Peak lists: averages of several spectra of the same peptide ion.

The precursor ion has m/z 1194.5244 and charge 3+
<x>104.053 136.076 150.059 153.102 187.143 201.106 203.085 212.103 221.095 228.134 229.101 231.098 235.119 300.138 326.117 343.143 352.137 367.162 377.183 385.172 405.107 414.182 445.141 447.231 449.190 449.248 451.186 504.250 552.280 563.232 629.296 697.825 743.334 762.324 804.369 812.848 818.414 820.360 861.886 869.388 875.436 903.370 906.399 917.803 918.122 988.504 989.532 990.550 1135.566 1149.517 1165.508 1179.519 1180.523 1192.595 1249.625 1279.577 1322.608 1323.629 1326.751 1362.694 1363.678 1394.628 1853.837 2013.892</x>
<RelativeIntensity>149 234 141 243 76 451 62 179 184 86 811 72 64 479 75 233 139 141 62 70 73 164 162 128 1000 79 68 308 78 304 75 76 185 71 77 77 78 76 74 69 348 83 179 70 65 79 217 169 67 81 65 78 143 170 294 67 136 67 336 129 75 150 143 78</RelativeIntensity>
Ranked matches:
  TIPHLWQIC[Carbamidomethyl]EDMTEVC[Carbamidomethyl]PDATMLN[Deamidated]YVNPMAM (80%)
Explained peaks:
150.059 y1
221.095 y2
352.137 y3
449.190 y4
563.232 y5
449.248 b4
1853.837 b15
2013.892 b16
203.085 y2-18
804.369 b13-18^2
869.388 b14-17^2
187.143 a2
300.138 PMA internal
343.143 NPM internal
377.183 YVN internal
385.172 PDAT internal
405.107 C[Carbamidomethyl]ED internal
414.182 NPMA internal
629.296 PDATML internal
104.053 imm(M)
136.076 imm(Y)

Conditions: The sample originates from Escherichia coli. Fragmented by HCD.